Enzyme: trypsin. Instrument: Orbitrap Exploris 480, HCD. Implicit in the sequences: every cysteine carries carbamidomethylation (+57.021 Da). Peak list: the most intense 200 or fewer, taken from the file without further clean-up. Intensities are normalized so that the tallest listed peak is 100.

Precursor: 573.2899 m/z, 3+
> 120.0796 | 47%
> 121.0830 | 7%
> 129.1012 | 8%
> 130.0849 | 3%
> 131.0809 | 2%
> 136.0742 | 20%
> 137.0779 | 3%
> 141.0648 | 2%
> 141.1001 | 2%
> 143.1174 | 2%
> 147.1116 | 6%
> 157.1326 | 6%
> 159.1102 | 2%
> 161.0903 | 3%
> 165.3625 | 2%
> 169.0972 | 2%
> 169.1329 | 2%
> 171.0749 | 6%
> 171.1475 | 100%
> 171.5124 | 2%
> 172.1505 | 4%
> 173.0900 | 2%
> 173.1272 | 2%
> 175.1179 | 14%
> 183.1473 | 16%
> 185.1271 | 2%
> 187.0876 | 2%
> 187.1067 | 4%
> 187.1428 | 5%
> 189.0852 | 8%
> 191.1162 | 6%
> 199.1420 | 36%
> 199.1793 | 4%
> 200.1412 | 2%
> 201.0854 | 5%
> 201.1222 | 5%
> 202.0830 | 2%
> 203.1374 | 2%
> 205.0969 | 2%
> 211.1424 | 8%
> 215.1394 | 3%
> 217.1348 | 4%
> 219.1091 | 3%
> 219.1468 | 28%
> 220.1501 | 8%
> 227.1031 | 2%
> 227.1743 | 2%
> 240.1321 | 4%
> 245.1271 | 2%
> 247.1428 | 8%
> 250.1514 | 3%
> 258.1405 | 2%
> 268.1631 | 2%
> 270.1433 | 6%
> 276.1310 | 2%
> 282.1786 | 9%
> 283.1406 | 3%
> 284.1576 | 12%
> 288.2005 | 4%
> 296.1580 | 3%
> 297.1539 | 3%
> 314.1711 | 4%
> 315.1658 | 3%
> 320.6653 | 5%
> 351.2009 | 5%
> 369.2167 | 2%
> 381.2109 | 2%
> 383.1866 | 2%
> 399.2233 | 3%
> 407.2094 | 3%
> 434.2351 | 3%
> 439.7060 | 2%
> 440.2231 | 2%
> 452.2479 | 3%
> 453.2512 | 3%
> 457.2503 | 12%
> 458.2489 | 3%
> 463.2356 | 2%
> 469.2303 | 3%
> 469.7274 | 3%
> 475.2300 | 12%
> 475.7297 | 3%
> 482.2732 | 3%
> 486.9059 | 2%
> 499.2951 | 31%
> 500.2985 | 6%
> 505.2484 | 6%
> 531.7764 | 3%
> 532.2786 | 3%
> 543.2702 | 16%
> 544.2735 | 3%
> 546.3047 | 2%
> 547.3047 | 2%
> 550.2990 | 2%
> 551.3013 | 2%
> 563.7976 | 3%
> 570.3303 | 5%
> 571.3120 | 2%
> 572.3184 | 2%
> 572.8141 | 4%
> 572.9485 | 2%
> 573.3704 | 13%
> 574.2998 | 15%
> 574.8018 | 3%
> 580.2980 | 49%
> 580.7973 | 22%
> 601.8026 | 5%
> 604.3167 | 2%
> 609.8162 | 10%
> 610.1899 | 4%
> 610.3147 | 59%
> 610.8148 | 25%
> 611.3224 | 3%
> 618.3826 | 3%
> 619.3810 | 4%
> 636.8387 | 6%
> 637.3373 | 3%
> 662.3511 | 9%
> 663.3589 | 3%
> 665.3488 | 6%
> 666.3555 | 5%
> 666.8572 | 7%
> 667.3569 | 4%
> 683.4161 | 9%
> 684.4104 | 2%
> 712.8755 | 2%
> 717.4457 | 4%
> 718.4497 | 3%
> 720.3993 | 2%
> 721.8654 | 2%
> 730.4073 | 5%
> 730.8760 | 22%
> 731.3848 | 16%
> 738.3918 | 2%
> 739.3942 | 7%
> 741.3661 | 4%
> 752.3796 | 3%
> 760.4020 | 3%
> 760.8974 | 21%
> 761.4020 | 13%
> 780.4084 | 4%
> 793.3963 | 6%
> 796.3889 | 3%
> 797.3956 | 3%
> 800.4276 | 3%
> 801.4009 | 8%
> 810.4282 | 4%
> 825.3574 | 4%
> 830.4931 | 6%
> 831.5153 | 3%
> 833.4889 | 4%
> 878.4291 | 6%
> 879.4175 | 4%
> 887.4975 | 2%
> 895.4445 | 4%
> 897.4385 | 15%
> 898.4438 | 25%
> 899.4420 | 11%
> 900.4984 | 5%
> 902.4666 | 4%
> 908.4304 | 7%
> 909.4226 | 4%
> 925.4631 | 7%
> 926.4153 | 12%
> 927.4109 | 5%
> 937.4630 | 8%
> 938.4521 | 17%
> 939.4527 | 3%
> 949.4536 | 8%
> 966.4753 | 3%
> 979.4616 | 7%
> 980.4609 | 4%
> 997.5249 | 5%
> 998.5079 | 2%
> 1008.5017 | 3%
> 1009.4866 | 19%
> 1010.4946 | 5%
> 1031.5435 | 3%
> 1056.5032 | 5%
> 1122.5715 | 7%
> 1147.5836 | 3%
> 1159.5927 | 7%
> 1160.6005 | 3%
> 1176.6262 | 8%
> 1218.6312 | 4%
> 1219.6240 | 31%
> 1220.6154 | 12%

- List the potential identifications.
  - KEDGLPVADMYPNLR (confidence 0.99)

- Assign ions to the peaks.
  y4 at 499.30 | imm. Y at 136.07 | b5 at 543.27 | y1 at 175.12 | y5 at 662.35 | b9 at 925.46 | y7 at 908.43 | y8 at 979.46 | b7 at 739.39 | y4 iso1 at 500.30 | y6 at 793.40 | b10 at 1056.50 | b6^2+ at 320.67 | y8 iso1 at 980.46 | y2 at 288.20 | b8 at 810.43 | b2-H2O at 240.13 | y4^2+ at 250.15 | b5 iso1 at 544.27 | y5 iso1 at 663.36 | imm. Y iso1 at 137.08 | y4-NH3 at 482.27 | b2 at 258.14 | y13-H2O^2+ at 721.87 | b3^2+ at 187.09 | b9^2+ at 463.24

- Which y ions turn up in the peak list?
  y1, y2, y4, y5, y6, y7 and y8.

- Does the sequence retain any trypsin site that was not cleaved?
  Cleavage was missed after K1, for a total of 1.

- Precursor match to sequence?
  Error -1.5 ppm vs. calculated m/z 573.2908.

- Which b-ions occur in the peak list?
  b2, b3, b5, b6, b7, b8, b9 and b10.